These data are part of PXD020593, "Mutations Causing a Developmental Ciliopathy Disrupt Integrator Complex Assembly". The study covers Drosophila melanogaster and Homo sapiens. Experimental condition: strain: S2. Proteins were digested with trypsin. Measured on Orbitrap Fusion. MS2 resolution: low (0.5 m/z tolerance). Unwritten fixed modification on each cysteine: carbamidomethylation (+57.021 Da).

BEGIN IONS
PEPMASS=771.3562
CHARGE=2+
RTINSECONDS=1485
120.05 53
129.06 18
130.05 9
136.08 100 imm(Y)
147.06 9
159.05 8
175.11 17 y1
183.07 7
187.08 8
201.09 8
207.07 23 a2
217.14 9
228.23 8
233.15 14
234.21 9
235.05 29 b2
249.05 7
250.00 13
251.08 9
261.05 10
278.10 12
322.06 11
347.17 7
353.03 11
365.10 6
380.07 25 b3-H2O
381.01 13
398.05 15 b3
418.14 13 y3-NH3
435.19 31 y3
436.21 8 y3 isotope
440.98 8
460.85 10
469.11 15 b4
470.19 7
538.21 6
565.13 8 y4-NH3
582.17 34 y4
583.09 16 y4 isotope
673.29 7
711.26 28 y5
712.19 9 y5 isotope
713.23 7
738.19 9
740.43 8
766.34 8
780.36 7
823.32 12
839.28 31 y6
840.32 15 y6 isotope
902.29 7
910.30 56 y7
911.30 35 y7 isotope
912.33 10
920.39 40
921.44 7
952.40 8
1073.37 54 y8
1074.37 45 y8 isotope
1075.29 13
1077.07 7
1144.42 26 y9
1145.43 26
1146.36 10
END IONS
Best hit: FSYAYAQEFPYR - almost certain
PTMs: none
Calculated mass: 1540.6987 Da
Mass error: -0.5 ppm
Cleavages seen: 9 of 11
From protein: Cyclin-C (CycC, P25008)
Precursor neutral mass: 1540.698 Da